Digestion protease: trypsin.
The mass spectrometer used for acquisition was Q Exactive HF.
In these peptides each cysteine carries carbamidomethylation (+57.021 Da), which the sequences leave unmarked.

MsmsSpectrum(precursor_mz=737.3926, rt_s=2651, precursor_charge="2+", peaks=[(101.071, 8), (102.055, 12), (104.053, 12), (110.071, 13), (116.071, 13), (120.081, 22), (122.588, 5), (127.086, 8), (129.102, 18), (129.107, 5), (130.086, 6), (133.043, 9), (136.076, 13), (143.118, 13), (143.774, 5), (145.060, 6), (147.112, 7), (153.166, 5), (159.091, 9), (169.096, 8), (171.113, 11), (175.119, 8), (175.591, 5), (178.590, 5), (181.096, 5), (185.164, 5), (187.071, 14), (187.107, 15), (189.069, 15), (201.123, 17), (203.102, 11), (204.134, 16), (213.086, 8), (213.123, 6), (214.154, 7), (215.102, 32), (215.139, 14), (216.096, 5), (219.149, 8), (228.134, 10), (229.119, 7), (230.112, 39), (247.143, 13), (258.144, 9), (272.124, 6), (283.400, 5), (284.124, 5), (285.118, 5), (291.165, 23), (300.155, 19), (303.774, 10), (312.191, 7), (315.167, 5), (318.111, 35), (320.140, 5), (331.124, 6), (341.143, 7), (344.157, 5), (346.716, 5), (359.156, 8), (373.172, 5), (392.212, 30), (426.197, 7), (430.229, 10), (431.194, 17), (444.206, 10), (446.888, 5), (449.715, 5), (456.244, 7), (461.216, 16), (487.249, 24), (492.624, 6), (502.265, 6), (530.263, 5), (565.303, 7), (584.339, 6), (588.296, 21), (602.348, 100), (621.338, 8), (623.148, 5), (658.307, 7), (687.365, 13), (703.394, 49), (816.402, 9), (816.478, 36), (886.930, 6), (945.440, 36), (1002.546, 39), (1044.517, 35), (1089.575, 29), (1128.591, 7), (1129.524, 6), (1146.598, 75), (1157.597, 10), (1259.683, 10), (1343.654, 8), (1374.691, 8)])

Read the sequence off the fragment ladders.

A neutral mass of 1472.771 Da follows from the precursor at m/z 737.3926 with charge 2+.

y series (read from the C-terminus; start 19.018, water plus a proton):
y1 147.112: +128.094 = K
y2 204.134: +57.022 = G
y3 291.165: +87.031 = S
y4 392.212: +101.047 = T
y6 602.348: +210.136 = possibly L/I + P (order not shown)
y7 703.394: +101.046 = T
y8 816.478: +113.084 = L/I
y? 1002.546: +186.068 = possibly W, or A + D, or E + G (order not shown)
y? 1089.575: +87.029 = S
y? 1146.598: +57.023 = G
y? 1259.683: +113.085 = L/I
y? 1374.691: +115.008 = D
Gap between the last y ion and the whole peptide (MH+): 99.09 = V

b series | from N-terminus | start H+ (1.007):
b2 215.102: +214.095 = possibly D + V (order not shown)
b? 658.307: +443.205 = a gap, left open

Putting the steps together: VDLGS[186.068]LT[210.136]TSGK. This is not a full sequence. Leu and Ile weigh the same, so both are written L.

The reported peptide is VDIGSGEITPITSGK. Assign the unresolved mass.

186.068 = GE (calculated 186.064)
210.136 = PI (calculated 210.137)
Calculated mass 1472.772 Da; observed 1472.771 Da.

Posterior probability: 0.99
Peaks accounted for:
* 102.055 = imm(E)
* 129.102 = y1-H2O
* 130.086 = y1-NH3
* 147.112 = y1
* 187.107 = a2
* 204.134 = y2
* 215.102 = b2
* 258.144 = IGS internal
* 291.165 = y3
* 300.155 = GEI internal
* 312.191 = ITP internal
* 315.167 = IGSG internal
* 331.124 = GSGE internal
* 373.172 = DIGS internal
* 392.212 = y4
* 456.244 = PITSG internal
* 584.339 = y6-H2O
* 602.348 = y6
* 621.338 = y13-H2O++
* 658.307 = b7
* 703.394 = y7
* 816.478 = y8
* 1002.546 = y10
* 1089.575 = y11
* 1128.591 = y12-H2O
* 1146.598 = y12
* 1259.683 = y13
* 1374.691 = y14